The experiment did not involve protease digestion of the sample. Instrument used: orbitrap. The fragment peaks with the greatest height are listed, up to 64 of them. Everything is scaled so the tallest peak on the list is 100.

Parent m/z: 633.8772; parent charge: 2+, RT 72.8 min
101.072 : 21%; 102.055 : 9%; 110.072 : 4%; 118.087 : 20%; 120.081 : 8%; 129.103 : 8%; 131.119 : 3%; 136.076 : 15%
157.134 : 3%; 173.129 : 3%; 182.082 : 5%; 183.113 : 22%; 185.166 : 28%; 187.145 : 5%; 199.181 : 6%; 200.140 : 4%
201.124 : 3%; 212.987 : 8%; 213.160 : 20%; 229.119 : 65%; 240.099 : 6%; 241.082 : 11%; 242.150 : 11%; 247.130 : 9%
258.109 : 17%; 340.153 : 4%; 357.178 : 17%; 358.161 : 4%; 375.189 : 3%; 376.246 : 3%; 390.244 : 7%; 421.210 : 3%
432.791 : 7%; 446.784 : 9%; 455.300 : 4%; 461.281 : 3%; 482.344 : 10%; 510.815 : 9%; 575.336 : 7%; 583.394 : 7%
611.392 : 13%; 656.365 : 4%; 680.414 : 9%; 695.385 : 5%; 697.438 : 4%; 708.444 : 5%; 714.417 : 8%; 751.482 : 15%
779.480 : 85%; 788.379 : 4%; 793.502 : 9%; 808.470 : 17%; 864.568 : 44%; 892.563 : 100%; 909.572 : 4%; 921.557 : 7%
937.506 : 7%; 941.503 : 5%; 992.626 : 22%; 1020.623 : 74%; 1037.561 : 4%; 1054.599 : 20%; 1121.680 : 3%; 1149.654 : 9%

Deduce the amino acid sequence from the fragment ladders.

From precursor m/z 633.8772 and charge 2+, the neutral mass comes to 1265.740 Da.

y ladder, read from the C-terminal end, beginning with water plus a proton (19.018):
y1 118.087: +99.069 = V
y2 247.130: +129.043 = E
y3 375.189: +128.059 = Q
y? 656.365: +281.176 = a gap of unknown composition
y? 941.503: +285.138 = tentatively E + R, or V + W, order unknown
y? 1054.599: +113.096 = L/I
From the final y ion to the full peptide (MH+): 212.15 = tentatively L/I + V, order unknown

Here is the b series, read from the N-terminus and starting from a proton (1.007):
b2 213.160: +212.153 = tentatively L/I + V, order unknown
b4 482.344: +269.184 = tentatively L/I + R, order unknown
b5 611.392: +129.048 = E
b6 708.444: +97.052 = P
b7 779.480: +71.036 = A
b8 892.563: +113.083 = L/I
b9 1020.623: +128.060 = Q
Beyond the last b ion, up to the whole peptide (MH+, less water): 228.11 = tentatively D + L/I, or E + V, order unknown

Across the two ladders, b 482.344 to the complement of y 941.503: 156.09 = R

These steps get as far as <212.153>LREPALQEV, leaving the gaps open. I and L are not distinguished.

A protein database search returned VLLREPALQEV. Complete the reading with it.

Gap 212.153 -> VL (212.152)
The whole peptide comes to 1265.734 Da, against 1265.740 measured.

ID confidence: 99%
Peak labels: 118.087 (y1) | 247.130 (y2) | 375.189 (y3) | 656.365 (y6) | 941.503 (y8) | 1054.599 (y9) | 213.160 (b2) | 482.344 (b4) | 611.392 (b5) | 708.444 (b6) | 779.480 (b7) | 390.244 (b7^2+) | 892.563 (b8) | 446.784 (b8^2+) | 1020.623 (b9) | 510.815 (b9^2+) | 575.336 (b10^2+) | 229.119 (y2-18) | 357.178 (y3-18) | 358.161 (y3-17) | 1037.561 (y9-17) | 185.166 (a2) | 583.394 (a5) | 751.482 (a7) | 864.568 (a8) | 992.626 (a9) | 240.099 (internal QE-18) | 242.150 (internal LQ) | 258.109 (internal QE) | 101.072 (imm(Q)) | 102.055 (imm(E))